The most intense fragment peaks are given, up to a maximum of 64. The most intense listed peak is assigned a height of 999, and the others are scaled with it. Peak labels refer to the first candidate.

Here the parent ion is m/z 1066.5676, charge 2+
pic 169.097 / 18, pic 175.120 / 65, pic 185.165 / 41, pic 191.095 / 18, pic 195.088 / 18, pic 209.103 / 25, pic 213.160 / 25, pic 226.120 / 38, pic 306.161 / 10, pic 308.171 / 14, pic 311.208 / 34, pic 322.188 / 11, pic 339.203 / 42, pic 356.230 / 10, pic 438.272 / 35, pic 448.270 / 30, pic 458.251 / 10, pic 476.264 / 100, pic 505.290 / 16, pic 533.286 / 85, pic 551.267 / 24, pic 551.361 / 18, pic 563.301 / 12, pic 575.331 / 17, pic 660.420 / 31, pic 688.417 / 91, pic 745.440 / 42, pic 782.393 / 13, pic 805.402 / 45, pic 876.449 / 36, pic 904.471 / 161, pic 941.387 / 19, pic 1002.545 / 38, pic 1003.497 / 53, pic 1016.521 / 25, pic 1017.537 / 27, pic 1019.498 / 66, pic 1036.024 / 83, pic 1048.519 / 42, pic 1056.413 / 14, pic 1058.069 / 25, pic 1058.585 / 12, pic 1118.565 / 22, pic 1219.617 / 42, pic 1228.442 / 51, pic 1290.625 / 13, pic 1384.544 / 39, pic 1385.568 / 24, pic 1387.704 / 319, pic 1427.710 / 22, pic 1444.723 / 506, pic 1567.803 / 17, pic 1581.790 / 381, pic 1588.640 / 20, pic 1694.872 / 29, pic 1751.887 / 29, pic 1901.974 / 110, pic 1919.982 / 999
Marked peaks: y1 +R (175.120) | y2 +M (306.161) | y5 +GTV (563.301) | y8 +GNA (805.402) | y9 +V (904.471) | y10 +D (1019.498) | y11 +V (1118.565) | y12 +T (1219.617) | y14 +PA (1387.704) | y15 +G (1444.723) | y16 +H (1581.790) | y17 +L (1694.872) | y18 +G (1751.887) | y18(2+) (876.449) | y20 +PA (1919.982) | b2 +VI (213.160) | b5 +PAG (438.272) | b6 +L (551.361) | b7 +H (688.417) | b8 +G (745.440) | y11-NH3(2+) (551.267) | y15-NH3 (1427.710) | y16-H2O(2+) (782.393) | y20-H2O (1901.974) | a2 (185.165) | a7 (660.420) | parent-NH3(2+) (1058.069) | internal PA (169.097) | internal HG (195.088) | internal PAG (226.120) | internal GLH (308.171) | internal IPAG (339.203) | internal PAGLH (476.264) | internal PAGLHG (533.286)
Top candidate: VIPAGLHGPATVDVGNAGTVMR
P(correct): 0.99
Mods: none; Elemental formula: C92H154N28O28S; Intensity explained: 84%; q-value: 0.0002; Protein: 3-phosphoshikimate 1-carboxyvinyltransferase (aroA1, A0ABY3Z0P3); Taxon: Streptomyces rimosus; Precursor neutral mass: 2131.121 Da

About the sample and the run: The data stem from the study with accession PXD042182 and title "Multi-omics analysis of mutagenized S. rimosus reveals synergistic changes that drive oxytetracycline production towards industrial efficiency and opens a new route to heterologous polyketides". Organism(s): Streptomyces rimosus subsp. rimosus. The sample: material: cells. The proteins underwent trypsin digestion. Measurements were performed with Q Exactive HF as the instrument. Peaks come from MaxQuant's processed lists, in which most multiply charged fragments are given as 1+.